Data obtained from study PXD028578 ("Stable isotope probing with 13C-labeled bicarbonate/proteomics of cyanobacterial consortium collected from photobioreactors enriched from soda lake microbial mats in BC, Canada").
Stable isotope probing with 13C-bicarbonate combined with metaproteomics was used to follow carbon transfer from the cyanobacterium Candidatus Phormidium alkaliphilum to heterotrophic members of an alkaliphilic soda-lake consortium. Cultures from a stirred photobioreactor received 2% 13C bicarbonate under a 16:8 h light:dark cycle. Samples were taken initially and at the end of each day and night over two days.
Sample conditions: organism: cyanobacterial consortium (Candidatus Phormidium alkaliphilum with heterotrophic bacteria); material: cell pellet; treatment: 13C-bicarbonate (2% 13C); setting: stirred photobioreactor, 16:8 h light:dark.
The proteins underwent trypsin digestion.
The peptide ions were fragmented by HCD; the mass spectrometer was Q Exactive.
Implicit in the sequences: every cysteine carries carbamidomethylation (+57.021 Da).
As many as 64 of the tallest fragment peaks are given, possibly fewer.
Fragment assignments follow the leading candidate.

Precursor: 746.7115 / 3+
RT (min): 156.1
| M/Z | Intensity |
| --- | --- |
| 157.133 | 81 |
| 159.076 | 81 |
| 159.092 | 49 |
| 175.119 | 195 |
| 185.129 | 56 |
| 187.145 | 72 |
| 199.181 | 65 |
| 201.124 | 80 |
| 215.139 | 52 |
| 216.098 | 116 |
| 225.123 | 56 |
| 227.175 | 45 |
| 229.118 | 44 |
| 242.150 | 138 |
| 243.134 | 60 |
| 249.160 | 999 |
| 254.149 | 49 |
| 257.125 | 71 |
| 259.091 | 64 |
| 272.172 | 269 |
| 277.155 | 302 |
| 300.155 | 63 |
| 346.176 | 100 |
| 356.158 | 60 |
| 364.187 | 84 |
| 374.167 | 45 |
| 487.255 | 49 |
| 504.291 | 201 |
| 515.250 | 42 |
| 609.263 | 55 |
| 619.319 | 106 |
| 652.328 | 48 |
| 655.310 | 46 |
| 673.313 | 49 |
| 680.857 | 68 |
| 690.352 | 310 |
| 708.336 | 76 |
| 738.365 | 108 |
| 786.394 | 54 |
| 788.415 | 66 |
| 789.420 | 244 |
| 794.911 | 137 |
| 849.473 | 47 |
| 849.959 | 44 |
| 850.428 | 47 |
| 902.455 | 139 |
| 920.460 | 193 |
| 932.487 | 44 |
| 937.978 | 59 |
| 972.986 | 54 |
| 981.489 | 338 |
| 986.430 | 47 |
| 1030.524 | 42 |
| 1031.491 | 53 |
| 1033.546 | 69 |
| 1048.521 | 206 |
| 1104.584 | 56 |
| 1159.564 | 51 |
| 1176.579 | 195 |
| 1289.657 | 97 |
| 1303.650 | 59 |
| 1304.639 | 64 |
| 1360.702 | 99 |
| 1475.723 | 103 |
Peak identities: 175.119 y1 +R | 504.291 y4 +SNK | 619.319 y5 +D | 690.352 y6 +A | 789.420 y7 +V | 920.460 y8 +M | 1048.521 y9 +Q | 1176.579 y10 +Q | 1289.657 y11 +L | 1360.702 y12 +A | 680.857 y12^2+ | 1475.723 y13 +D | 738.365 y13^2+ | 794.911 y14^2+ +L | 902.455 y16^2+ +SQ | 937.978 y17^2+ +A | 981.489 y18^2+ +S | 277.155 b2 +YL | 364.187 b3 +S | 1031.491 y9-NH3 | 1159.564 y10-NH3 | 786.394 y14-NH3^2+ | 850.428 y15-NH3^2+ | 972.986 y18-NH3^2+ | 346.176 b3-H2O | 249.160 a2 | 157.133 int. AL-CO | 159.076 int. SA | 185.129 int. AL | 201.124 int. LS | 216.098 int. SQ | 229.118 int. LD | 242.150 int. QL | 257.125 int. QQ | 300.155 int. LDA | 374.167 int. SASQ
Candidate peptides:
1. YLSASQLDALQQMVADSNKR, very strong, 99%
Elemental formula: C94H156N28O33S
Error: +0.7 ppm
Share of listed intensity explained: 75%
Bonds covered: 15 of 19
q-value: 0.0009
Neutral mass: 2237.113 Da
Specificity: one end was not made by the enzyme